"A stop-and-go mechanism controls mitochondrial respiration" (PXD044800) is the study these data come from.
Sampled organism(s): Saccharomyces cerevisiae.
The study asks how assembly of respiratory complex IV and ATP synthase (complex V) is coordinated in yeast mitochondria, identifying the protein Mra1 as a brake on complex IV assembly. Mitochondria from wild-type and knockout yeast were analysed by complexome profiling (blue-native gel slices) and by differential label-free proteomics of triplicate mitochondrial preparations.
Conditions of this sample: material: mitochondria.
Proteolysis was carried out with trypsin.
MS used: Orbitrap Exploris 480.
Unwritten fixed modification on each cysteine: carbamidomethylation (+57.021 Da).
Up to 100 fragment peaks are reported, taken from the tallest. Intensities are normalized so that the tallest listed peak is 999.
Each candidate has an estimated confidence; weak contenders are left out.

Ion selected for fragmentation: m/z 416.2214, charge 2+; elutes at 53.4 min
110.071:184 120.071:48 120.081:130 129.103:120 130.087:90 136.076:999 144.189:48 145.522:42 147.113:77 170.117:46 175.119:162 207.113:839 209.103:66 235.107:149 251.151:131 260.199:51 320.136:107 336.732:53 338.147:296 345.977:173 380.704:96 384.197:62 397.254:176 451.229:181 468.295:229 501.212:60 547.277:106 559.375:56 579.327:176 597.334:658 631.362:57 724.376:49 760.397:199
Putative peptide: AYEAHLK
Estimated confidence: near certain
Runners-up: n/a
Modifications: none
Calculated monoisotopic mass: 830.4287 Da
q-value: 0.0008
Protein's organism: Saccharomyces cerevisiae
Observed mass: 830.428 Da
Peptide ends: one end was not made by the enzyme
Order not fixed by the main ion series: none
Peak annotations:
110.071,imm(H)
129.103,y1-H2O
130.087,y1-NH3
136.076,imm(Y)
147.113,y1
207.113,a2
209.103,internal-AH
235.107,b2
251.151,internal-HL
260.199,y2
320.136,internal-EAH-H2O
338.147,internal-EAH
380.704,y6(2+)
397.254,y3
451.229,internal-EAHL
468.295,y4
501.212,internal-YEAH
579.327,y5-H2O
597.334,y5
760.397,y6